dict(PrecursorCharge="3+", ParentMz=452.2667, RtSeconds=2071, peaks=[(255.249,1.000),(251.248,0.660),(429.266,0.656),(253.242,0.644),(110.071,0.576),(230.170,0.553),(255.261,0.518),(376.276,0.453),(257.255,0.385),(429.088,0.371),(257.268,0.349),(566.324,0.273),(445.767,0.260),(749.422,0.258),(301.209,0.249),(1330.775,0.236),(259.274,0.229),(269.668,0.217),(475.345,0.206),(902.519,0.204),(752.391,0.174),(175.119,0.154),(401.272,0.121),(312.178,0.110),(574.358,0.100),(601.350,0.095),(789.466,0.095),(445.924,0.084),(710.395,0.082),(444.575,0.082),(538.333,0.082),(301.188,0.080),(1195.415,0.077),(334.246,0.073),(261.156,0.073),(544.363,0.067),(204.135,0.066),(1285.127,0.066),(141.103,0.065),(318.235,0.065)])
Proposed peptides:
* [+229.1629]-AQHGEQVK[+229.1629] (confidence 0.99)
Molecular formula: C53[13C]8H101N15[15N]2O17
Cleavages seen: 7 of 7
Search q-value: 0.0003
Residues whose order the peaks leave open: none
Matched peaks: 110.07 (immonium H); 230.17 (cleaved tag); 301.21 (b(1)); 312.18 (b(4)(2+)); 376.28 (y(1)); 401.27 (a(2)); 429.27 (b(2)); 475.35 (y(2)); 538.33 (a(3)); 566.32 (b(3)); 752.39 (b(5)); 789.47 (y(5))

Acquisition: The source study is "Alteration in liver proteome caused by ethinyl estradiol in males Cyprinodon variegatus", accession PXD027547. The sample was sourced from Cyprinodon variegatus. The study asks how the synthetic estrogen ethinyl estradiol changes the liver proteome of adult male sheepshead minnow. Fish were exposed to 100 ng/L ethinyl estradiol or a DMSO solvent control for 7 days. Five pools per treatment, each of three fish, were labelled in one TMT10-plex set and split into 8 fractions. Recorded for this sample: run type: fraction series; material: liver; sex: male; TMT mix: 5 ethinyl estradiol 100 ng/L pools and 5 solvent control (DMSO) pools; time: 7 days exposure. Proteins were digested with trypsin. Spectrometer: LTQ Orbitrap Elite.